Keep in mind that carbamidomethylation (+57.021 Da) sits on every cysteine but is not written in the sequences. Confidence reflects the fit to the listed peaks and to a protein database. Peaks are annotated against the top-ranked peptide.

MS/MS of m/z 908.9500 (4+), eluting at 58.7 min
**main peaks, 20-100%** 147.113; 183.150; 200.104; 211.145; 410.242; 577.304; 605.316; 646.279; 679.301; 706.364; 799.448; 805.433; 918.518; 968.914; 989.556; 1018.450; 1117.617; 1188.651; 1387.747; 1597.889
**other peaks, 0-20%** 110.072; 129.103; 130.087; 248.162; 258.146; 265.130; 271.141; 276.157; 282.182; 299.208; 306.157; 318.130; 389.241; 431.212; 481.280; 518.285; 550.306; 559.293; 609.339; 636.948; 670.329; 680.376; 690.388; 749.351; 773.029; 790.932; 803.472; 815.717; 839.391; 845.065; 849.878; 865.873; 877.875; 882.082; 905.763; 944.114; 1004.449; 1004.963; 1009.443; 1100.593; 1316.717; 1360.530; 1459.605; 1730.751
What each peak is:
147.113,y1 +K
276.157,y2 +E
389.241,y3 +L
518.285,y4 +E
605.316,y5 +S
706.364,y6 +T
805.433,y7 +V
918.518,y8 +L
989.556,y9 +A
1117.617,y10 +Q
1188.651,y11 +A
1316.717,y12 +Q
1387.747,y13 +A
1597.889,y15 +PL
799.448,y15²⁺
129.103,y1-H2O
130.087,y1-NH3
258.146,y2-H2O
1100.593,y10-NH3
550.306,y10-H2O²⁺
790.932,y15-NH3²⁺
183.150,internal PL-CO
200.104,internal AQ
211.145,internal PL
271.141,internal AQA
282.182,internal PLA
318.130,internal TSE
410.242,internal PLAQ
481.280,internal PLAQA
609.339,internal PLAQAQ
110.072,imm. H
Plausible peptides:
1) (+43.01)-QASMKQVHQCIERCHVPLAQAQALVTSELEK [0.90]
Modifications: carbamylation on the N-terminus | Chemical formula: C152H254N48O49S3 | Precursor error: -8.6 ppm | Explained intensity: 62% | Bond coverage: 14 of 30 | Observed mass: 3631.771 Da | Order taken from the database: Q1-V16, P17-L18

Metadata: Taxon: Homo sapiens. The fragments were produced by HCD.